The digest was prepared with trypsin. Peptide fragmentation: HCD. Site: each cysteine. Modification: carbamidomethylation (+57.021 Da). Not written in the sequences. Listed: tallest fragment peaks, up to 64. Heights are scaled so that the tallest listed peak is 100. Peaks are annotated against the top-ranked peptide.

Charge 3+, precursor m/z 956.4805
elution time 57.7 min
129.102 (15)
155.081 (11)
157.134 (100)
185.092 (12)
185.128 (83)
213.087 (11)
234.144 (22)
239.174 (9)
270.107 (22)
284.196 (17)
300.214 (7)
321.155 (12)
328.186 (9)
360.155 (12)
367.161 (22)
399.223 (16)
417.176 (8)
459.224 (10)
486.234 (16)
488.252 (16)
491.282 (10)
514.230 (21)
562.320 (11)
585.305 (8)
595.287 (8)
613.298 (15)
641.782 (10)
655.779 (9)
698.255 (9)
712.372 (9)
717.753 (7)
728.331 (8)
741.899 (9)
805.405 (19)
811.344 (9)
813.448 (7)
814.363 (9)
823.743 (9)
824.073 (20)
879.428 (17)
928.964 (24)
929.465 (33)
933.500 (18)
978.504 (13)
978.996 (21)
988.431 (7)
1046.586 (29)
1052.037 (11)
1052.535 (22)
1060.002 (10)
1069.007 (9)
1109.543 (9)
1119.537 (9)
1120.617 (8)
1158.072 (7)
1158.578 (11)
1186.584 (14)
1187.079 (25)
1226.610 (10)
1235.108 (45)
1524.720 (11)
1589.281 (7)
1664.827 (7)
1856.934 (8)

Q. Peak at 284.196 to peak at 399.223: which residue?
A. Gap of 115.027 observed, consistent with residue mass 115.027 for aspartate (D).

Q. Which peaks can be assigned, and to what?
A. 129.102 -> y1-H2O; 155.081 -> int(PG); 157.134 -> a2; 185.092 -> int(DP-CO); 185.128 -> b2; 213.087 -> int(DP); 234.144 -> y2; 270.107 -> int(DPG); 284.196 -> b3; 328.186 -> int(LVD); 360.155 -> int(PDF); 367.161 -> int(DPGP); 399.223 -> b4; 417.176 -> int(GPDF); 459.224 -> int(PDFV); 491.282 -> y5; 514.230 -> int(PGPDF); 562.320 -> y6; 613.298 -> int(PGPDFV); 741.899 -> y14 2+; 805.405 -> y8; 879.428 -> y16 2+; 928.964 -> y17 2+; 929.465 -> y17 2+ iso1; 933.500 -> y9; 978.504 -> y18 2+; 1046.586 -> y10; 1052.037 -> y19 2+; 1052.535 -> y19 2+ iso1; 1109.543 -> y20 2+; 1158.072 -> y21 2+; 1158.578 -> y21 2+ iso1; 1186.584 -> y22 2+; 1187.079 -> y22 2+ iso1; 1235.108 -> y23 2+; 1856.934 -> y17

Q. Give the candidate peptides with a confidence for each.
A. ALVDPGPDFVVCDEGHILKNEASAVSK
Assignment confidence: almost certain

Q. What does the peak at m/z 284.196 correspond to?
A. m/z 284.196 is due to b3, that is, the first 3 residues (ALV), charge 1+.

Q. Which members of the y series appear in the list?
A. y2, y5, y6, y8, y9, y10, y14, y16, y17, y18, y19, y20, y21, y22 and y23.